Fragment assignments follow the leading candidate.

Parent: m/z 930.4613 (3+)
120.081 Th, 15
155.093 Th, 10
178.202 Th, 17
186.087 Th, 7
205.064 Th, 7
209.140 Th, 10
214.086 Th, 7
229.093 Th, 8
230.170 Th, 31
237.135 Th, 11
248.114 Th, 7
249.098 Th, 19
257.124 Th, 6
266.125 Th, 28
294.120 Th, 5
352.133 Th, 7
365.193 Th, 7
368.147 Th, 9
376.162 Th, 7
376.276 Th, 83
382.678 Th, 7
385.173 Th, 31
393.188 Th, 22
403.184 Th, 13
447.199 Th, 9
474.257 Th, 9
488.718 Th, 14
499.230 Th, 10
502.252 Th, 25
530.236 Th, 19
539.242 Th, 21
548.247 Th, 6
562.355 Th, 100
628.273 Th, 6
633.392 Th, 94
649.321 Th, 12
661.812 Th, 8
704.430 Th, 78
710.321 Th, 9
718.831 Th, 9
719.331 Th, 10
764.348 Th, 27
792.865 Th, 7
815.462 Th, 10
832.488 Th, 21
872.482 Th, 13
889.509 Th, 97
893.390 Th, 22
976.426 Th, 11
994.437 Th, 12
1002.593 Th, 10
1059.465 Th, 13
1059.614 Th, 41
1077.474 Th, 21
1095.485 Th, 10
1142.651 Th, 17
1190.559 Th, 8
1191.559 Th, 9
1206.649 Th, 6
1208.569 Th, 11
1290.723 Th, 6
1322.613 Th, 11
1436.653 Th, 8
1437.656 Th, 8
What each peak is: 562.355 is y2; 889.509 is y6; 633.392 is y3; 376.276 is y1; 704.430 is y4; 1059.614 is y8; 385.173 is b3-H2O; 230.170 is tag ion; 266.125 is b2; 764.348 is b6; 502.252 is b4; 893.390 is b7; 539.242 is b9-H2O++; 832.488 is y5; 1077.474 is b9-H2O; 249.098 is b2-NH3; 1142.651 is y9-CH4SO; 120.081 is immonium F; 488.718 is b8-H2O++; 403.184 is b3; 872.482 is y6-NH3; 649.321 is b5; 994.437 is b8; 1322.613 is b11; 976.426 is b8-H2O; 237.135 is HV internal; 1208.569 is b10; 815.462 is y5-NH3; 1002.593 is y7; 719.331 is b12++ M+1; 499.230 is HVFD internal; 1095.485 is b9; 209.140 is HV-CO internal; 474.257 is a4; 718.831 is b12++; 447.199 is b7++; 1191.559 is b10-H2O M+1; 710.321 is b12-NH3++; 1437.656 is b12 M+1; 1190.559 is b10-H2O; 1436.653 is b12; 229.093 is NN internal; 661.812 is b11++; 382.678 is b6++; 248.114 is b2-H2O; 352.133 is FM[Oxidation]G internal; 186.087 is GQ internal; 376.162 is NNF internal; 365.193 is QHV internal; 205.064 is M[Oxidation]G internal; 548.247 is b9++; 1206.649 is y9; 257.124 is GQA internal
Leading candidate: HQHVFDETTLNNFM[Oxidation]GLGQAAWK[TMT6plex]
Probability correct: 99%
PTMs: oxidation on M14 and a TMT 6/10/11-plex tag on K22; Precursor mass error: +0.9 ppm; Explained intensity: 90%; Bond coverage: 20 of 21; Neutral mass: 2788.362 Da

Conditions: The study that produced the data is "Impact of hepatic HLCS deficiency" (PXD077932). The analysed material came from Mus musculus. Experimental condition: run type: fraction series; material: liver; genotype: Hlcs floxed; time: 24 h fasted; tmt mix: eGFP-injected control and iCre-injected Hlcs liver knockout; fraction: 2. Protease for the digest: trypsin. Which instrument and fragmentation? Orbitrap Fusion Lumos and HCD.